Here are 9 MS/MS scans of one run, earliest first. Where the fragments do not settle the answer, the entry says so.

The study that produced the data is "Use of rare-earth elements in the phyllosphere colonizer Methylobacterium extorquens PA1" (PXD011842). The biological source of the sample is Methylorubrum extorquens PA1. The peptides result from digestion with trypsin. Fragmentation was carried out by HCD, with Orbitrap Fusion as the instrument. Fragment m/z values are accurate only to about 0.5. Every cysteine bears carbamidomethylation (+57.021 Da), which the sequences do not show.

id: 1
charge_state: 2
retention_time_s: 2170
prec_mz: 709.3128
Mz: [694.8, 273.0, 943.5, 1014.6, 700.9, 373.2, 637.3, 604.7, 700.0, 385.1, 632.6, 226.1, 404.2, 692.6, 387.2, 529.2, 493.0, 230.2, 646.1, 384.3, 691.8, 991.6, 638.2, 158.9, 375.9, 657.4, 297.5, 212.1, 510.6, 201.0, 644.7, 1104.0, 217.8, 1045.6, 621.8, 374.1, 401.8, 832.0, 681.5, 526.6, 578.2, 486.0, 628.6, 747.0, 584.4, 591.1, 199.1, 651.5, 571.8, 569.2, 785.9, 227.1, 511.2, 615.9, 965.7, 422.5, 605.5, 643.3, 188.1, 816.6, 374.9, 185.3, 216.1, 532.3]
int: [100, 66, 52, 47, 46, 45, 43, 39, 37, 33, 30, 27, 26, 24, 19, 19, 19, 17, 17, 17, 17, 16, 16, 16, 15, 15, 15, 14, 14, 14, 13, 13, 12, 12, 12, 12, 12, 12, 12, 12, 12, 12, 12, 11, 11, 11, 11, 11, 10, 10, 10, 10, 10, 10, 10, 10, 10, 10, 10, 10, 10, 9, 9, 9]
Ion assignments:
373.2 → y3
657.4 → y5
943.5 → y8
1014.6 → y9
158.9 → b1
273.0 → b2
404.2 → b3
532.3 → b5
1045.6 → b9
387.2 → b3-NH3
700.0 → prec-H2O(2+)
374.1 → y3 iso1
Leading candidate: [+43.0058]-DNMAGTQFHPEK [55%]
Neutral mass: 1416.611 Da

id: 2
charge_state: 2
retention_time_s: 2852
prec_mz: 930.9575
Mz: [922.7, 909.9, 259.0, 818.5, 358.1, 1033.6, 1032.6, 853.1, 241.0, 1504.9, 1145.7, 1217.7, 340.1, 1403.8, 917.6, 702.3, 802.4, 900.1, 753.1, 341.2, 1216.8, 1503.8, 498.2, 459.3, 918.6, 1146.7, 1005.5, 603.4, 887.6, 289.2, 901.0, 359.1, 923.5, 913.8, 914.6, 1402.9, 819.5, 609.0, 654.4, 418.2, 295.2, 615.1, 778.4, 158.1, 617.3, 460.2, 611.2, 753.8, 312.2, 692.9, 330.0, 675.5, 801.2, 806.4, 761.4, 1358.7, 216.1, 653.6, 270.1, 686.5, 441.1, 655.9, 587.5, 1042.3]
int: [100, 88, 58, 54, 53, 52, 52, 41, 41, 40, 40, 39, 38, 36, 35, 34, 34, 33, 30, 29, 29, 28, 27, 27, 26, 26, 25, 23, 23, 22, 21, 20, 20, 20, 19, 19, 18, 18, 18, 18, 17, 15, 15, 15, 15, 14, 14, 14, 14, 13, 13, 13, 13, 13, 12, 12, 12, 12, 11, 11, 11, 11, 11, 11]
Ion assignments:
289.2 → y3
418.2 → y4
603.4 → y6
818.5 → y8
917.6 → y9
1032.6 → y10
1145.7 → y11
1216.8 → y12
609.0 → y12(2+)
1402.9 → y14
702.3 → y14(2+)
1503.8 → y15
802.4 → y16(2+)
158.1 → b1
259.0 → b2
358.1 → b3
459.3 → b4
617.3 → a6
819.5 → y8 iso1
918.6 → y9 iso1
1146.7 → y11 iso1
Leading candidate: [+43.0058]-NTVTGEALDVSQGKEGGR [85%]
Formula: C74H125N25O31
Bonds covered: 12 of 17
Neutral mass: 1859.900 Da

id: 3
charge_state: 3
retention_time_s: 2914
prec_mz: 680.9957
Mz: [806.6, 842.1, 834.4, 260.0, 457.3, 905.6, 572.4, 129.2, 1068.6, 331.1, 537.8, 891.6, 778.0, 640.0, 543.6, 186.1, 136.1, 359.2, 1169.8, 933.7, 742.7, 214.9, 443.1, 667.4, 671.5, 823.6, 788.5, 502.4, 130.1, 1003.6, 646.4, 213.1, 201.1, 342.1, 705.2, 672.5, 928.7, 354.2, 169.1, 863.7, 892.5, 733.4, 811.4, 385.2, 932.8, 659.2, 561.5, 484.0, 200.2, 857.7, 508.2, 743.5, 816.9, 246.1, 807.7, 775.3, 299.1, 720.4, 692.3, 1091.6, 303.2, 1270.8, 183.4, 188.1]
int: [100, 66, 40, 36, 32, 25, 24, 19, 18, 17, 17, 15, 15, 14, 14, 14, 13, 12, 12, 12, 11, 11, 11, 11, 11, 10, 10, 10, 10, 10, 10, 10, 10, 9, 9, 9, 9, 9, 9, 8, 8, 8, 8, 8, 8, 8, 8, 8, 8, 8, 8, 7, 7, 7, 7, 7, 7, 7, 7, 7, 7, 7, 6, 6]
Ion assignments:
457.3 → y4
572.4 → y5
671.5 → y6
834.4 → y7
905.6 → y8
1068.6 → y9
1169.8 → y10
1270.8 → y11
806.6 → y14(2+)
842.1 → y15(2+)
891.6 → y16(2+)
129.2 → b2
260.0 → b3
359.2 → b4
136.1 → immonium Y
Leading candidate: AGMVAPDETTYAYVN[+0.9840]GRPK [98%]
Formula: C89H137N23O30S
Bonds covered: 12 of 18
From protein: 3-isopropylmalate dehydratase large subunit (leuC, B7KRK4)
Position in protein: 232-250
Protein's organism: Methylorubrum extorquens
Neutral mass: 2039.965 Da

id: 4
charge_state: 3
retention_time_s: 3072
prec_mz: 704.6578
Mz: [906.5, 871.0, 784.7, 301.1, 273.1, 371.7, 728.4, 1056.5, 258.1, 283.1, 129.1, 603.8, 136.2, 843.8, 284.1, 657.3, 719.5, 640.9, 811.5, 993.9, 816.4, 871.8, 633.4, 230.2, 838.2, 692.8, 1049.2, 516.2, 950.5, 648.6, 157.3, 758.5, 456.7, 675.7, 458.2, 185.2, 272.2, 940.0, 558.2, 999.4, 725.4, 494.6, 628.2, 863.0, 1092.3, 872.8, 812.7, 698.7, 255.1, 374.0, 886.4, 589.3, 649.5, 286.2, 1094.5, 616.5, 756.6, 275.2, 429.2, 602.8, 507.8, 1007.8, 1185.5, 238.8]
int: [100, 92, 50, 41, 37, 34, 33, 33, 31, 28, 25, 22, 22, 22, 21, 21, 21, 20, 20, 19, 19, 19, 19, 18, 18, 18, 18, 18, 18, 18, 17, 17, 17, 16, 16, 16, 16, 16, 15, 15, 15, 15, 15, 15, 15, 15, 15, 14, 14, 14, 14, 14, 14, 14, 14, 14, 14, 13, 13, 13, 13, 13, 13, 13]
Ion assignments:
275.2 → y2
374.0 → y3
999.4 → y9
1185.5 → y11
692.8 → y13(2+)
784.7 → y15(2+)
871.0 → y17(2+)
906.5 → y18(2+)
301.1 → b3
429.2 → b5
258.1 → y2-NH3
283.1 → b3-H2O
273.1 → a3
516.2 → a6
657.3 → b7 or y12(2+)
728.4 → y14(2+) or b8
698.7 → prec-H2O(3+)
Leading candidate: [+43.0058]-GSLAGDLAAQGEHNSDGDVQK [80%]
Neutral mass: 2110.952 Da

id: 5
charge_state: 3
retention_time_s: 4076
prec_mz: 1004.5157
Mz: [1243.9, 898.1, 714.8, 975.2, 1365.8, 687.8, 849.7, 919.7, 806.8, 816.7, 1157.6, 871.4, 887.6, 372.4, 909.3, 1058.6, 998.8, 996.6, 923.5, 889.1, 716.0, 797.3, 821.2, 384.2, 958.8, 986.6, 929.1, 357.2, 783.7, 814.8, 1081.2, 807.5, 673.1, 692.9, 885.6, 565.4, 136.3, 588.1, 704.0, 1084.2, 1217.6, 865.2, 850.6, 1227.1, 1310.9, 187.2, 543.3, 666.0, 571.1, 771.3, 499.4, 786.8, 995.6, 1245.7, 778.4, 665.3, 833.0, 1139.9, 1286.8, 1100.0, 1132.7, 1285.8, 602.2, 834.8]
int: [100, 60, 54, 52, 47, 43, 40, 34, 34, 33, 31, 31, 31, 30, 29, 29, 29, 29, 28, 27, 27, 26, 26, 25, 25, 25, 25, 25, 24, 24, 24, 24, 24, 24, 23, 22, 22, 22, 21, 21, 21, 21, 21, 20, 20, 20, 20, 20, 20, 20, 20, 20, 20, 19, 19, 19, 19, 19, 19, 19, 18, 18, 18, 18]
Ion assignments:
996.6 → y9
849.7 → y15(2+)
797.3 → y21(3+)
1243.9 → y22(2+)
1157.6 → b10
714.8 → b13(2+)
771.3 → b14(2+)
806.8 → b15(2+)
1058.6 → b19(2+)
1217.6 → b22(2+)
975.2 → y18-H2O(2+)
384.2 → a4
1285.8 → y11 or a12
Leading candidate: NPAELPHRELGVDIALECTGIFTSKDK at M+1 [40%]
Neutral mass: 3010.525 Da (M+1 peak)

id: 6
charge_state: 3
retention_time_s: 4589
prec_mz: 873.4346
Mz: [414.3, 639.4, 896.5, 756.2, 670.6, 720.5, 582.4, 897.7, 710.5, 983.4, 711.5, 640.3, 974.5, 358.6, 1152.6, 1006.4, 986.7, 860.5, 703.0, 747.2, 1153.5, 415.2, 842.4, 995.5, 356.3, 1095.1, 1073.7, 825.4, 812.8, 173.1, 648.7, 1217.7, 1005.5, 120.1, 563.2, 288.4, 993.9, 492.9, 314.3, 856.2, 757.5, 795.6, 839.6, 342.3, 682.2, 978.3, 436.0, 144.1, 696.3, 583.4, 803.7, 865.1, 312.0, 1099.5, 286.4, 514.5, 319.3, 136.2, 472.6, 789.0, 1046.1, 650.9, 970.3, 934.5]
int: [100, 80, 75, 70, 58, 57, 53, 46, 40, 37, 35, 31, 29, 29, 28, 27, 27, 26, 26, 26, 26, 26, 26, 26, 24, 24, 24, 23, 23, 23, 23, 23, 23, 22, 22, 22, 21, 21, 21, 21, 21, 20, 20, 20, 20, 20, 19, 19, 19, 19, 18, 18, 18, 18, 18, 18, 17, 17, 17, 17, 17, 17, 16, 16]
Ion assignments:
414.3 → y4
582.4 → y6
639.4 → y7
710.5 → y8
839.6 → y9
896.5 → y10
995.5 → y11
342.3 → b3
514.5 → b5
670.6 → b6
842.4 → b8
1005.5 → b9
1152.6 → b10
720.5 → b13(2+)
756.2 → b14(2+)
812.8 → b15(2+)
144.1 → a1
314.3 → a3
120.1 → immonium F
136.2 → immonium Y
415.2 → y4 iso1
583.4 → y6 iso1
640.3 → y7 iso1
897.7 → y10 iso1
Leading candidate: [+43.0058]-QGLATRGDYFGDDALVGEAGPAPAVK [80%]
Neutral mass: 2617.282 Da

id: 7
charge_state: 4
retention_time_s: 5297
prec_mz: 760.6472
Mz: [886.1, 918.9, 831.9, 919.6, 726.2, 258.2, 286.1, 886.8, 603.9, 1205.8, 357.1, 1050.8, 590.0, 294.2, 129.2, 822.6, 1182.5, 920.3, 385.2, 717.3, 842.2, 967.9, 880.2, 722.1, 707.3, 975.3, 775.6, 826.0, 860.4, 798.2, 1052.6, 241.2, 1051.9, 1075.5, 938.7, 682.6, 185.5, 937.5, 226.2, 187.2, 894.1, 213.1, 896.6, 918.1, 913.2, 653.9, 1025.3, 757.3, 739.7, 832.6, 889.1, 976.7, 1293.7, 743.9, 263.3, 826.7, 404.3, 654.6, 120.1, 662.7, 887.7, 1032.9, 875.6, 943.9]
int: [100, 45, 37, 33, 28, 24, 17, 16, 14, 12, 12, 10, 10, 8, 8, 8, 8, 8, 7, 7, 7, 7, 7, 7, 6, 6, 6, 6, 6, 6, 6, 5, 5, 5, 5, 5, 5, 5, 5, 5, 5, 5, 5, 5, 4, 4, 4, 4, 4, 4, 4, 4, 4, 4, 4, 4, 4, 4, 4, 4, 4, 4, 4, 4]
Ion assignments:
294.2 → y2
707.3 → y6
822.6 → y7
937.5 → y8
590.0 → y10(2+)
726.2 → y13(2+)
775.6 → y14(2+)
831.9 → y15(2+)
886.1 → y24(3+)
918.9 → y25(3+)
286.1 → b3
385.2 → b4
653.9 → b12(2+)
886.8 → y17-H2O(2+)
860.4 → b8-NH3
258.2 → a3
120.1 → immonium F
Leading candidate: N[+0.9840]GIVYTLDRTDGALVSANKLDDTVNVFK [95%]
Formula: C133H215N35O46
Bonds covered: 11 of 27
Neutral mass: 3038.560 Da

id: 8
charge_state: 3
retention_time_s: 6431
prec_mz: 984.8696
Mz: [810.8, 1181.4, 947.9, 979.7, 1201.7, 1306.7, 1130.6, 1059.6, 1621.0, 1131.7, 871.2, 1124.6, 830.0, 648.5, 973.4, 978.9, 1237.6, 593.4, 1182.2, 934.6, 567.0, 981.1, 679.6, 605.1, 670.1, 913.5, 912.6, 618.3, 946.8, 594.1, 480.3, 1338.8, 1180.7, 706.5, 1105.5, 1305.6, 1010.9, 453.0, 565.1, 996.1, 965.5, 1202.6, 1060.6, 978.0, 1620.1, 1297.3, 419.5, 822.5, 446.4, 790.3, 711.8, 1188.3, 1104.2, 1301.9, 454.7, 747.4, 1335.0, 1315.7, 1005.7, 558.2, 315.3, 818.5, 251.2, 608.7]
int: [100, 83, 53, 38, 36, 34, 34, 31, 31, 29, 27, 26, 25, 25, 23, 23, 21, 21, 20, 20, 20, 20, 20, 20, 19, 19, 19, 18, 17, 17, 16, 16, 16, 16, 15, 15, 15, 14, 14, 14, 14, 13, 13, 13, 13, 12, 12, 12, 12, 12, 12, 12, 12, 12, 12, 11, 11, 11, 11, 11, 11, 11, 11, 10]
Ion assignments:
446.4 → y4
648.5 → y6
747.4 → y7
818.5 → y8
1059.6 → y10
1130.6 → y11
1201.7 → y12
1338.8 → y13
1620.1 → y16
810.8 → y16(2+)
1124.6 → y22(2+)
1180.7 → y23(2+)
1237.6 → y24(2+)
480.3 → b4
593.4 → b5
706.5 → b6
934.6 → b8
1005.7 → b9
947.9 → b18(2+)
1315.7 → b12-H2O
670.1 → y13(2+) or b19(3+)
978.9 → prec-H2O(3+)
1060.6 → y10 iso1
1131.7 → y11 iso1
1202.6 → y12 iso1
Leading candidate: NN[+0.9840]IHIIDLAQTVPALHAALQAVSDTVAR [65%]; N[+0.9840]NIHIIDLAQTVPALHAALQAVSDTVAR [30%]
Too few site-determining ions to place the modification firmly.
From protein: Small ribosomal subunit protein uS2 (rpsB, A9W4G3)
Position in protein: 37-64
Protein's organism: Methylorubrum extorquens
Neutral mass: 2951.587 Da

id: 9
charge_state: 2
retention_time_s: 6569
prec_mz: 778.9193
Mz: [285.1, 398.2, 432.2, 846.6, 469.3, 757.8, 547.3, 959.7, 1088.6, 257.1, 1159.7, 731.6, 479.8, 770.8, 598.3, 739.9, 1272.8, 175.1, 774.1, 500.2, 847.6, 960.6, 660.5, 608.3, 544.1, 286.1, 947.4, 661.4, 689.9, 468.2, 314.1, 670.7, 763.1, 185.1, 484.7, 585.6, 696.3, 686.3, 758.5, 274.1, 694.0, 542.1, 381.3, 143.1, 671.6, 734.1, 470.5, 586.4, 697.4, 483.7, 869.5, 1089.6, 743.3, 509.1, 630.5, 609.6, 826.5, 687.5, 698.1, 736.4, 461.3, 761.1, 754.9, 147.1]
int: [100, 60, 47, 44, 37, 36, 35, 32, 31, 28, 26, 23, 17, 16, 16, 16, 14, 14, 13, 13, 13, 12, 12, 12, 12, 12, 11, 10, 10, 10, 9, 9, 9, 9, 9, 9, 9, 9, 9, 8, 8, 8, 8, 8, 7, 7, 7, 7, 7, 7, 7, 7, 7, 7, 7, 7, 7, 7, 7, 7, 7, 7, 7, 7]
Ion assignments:
175.1 → y1
274.1 → y2
432.2 → y4
547.3 → y5
660.5 → y6
731.6 → y7
846.6 → y8
959.7 → y9
1088.6 → y10
1159.7 → y11
1272.8 → y12
285.1 → b3
398.2 → b4
469.3 → b5
598.3 → b6
826.5 → b8
381.3 → b4-NH3
869.5 → a9
257.1 → a3 or y2-NH3
770.8 → prec-NH3(2+)
470.5 → b5 iso1
847.6 → y8 iso1
960.6 → y9 iso1
1089.6 → y10 iso1
Leading candidate: [+43.0058]-AGILAELDAIDGTVR [85%]
Formula: C66H113N19O24
Bonds covered: 11 of 14
Neutral mass: 1555.824 Da